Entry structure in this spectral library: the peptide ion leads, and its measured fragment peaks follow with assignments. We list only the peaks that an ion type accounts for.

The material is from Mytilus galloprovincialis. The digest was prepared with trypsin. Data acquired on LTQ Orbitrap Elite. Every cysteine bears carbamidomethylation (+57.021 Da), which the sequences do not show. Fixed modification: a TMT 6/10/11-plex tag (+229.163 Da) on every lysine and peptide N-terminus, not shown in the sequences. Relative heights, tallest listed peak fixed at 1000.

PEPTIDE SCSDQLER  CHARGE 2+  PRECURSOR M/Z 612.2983
mz 101.071 intens 76 = immonium Q,
mz 102.055 intens 40 = immonium E,
mz 112.087 intens 59 = immonium R-NH3,
mz 133.043 intens 101 = immonium C(cam),
mz 158.092 intens 121 = y1-NH3,
mz 175.119 intens 608 = y1,
mz 230.171 intens 1000 = whole tag,
mz 287.135 intens 77 = y2-NH3,
mz 289.207 intens 50 = a1,
mz 304.162 intens 51 = y2,
mz 317.202 intens 96 = b1,
mz 417.245 intens 65 = y3,
mz 477.235 intens 147 = b2,
mz 527.291 intens 71 = y4-H2O,
mz 528.275 intens 86 = y4-NH3,
mz 545.305 intens 566 = y4,
mz 546.252 intens 35 = b3-H2O,
mz 564.265 intens 129 = b3,
mz 660.328 intens 48 = y5,
mz 679.293 intens 982 = b4,
mz 747.367 intens 136 = y6,
mz 779.357 intens 211 = a5,
mz 807.352 intens 532 = b5,
mz 892.442 intens 59 = a6,
mz 903.400 intens 63 = b6-NH3,
mz 907.391 intens 243 = y7,
mz 920.430 intens 159 = b6
Conf.: 99%

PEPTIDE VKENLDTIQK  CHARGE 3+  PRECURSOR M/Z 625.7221
mz 230.170 intens 1000 = whole tag,
mz 301.243 intens 82 = a1,
mz 329.239 intens 67 = b1,
mz 376.276 intens 336 = y1,
mz 487.307 intens 114 = y2-NH3,
mz 504.333 intens 477 = y2,
mz 617.418 intens 182 = y3,
mz 718.464 intens 461 = y4,
mz 833.491 intens 189 = y5,
mz 929.571 intens 101 = b4,
mz 946.571 intens 82 = y6,
mz 1157.686 intens 120 = b6,
mz 1189.662 intens 95 = y8,
mz 1258.729 intens 158 = b7
Conf.: 99%

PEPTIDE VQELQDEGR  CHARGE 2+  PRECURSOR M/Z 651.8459
mz 101.071 intens 126 = immonium Q,
mz 158.093 intens 206 = y1-NH3,
mz 175.119 intens 508 = y1,
mz 230.170 intens 1000 = whole tag,
mz 232.141 intens 277 = y2,
mz 301.244 intens 243 = a1,
mz 329.239 intens 303 = b1,
mz 344.156 intens 101 = y3-NH3,
mz 361.183 intens 597 = y3,
mz 371.192 intens 80 = int. QEL,
mz 457.296 intens 215 = b2,
mz 558.342 intens 130 = a3,
mz 586.340 intens 579 = b3,
mz 604.267 intens 105 = y5,
mz 671.428 intens 157 = a4,
mz 699.423 intens 315 = b4,
mz 717.351 intens 256 = y6,
mz 827.483 intens 136 = b5,
mz 846.393 intens 166 = y7,
mz 925.486 intens 79 = b6-NH3,
mz 942.507 intens 348 = b6,
mz 957.421 intens 112 = y8-NH3,
mz 974.450 intens 259 = y8
Conf.: 99%

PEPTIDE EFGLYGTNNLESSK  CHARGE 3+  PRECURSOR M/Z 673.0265
mz 102.055 intens 59 = immonium E,
mz 120.081 intens 323 = immonium F,
mz 136.076 intens 545 = immonium Y,
mz 230.170 intens 819 = whole tag,
mz 359.214 intens 82 = b1,
mz 376.277 intens 183 = y1,
mz 463.307 intens 174 = y2,
mz 550.340 intens 522 = y3,
mz 563.302 intens 391 = b3,
mz 648.390 intens 258 = a4,
mz 661.370 intens 128 = y4-H2O,
mz 676.387 intens 1000 = b4,
mz 679.382 intens 431 = y4,
mz 792.462 intens 97 = y5,
mz 811.455 intens 143 = a5,
mz 839.451 intens 251 = b5,
mz 896.469 intens 152 = b6,
mz 1111.562 intens 137 = b8,
mz 1225.606 intens 91 = b9
Conf.: 99%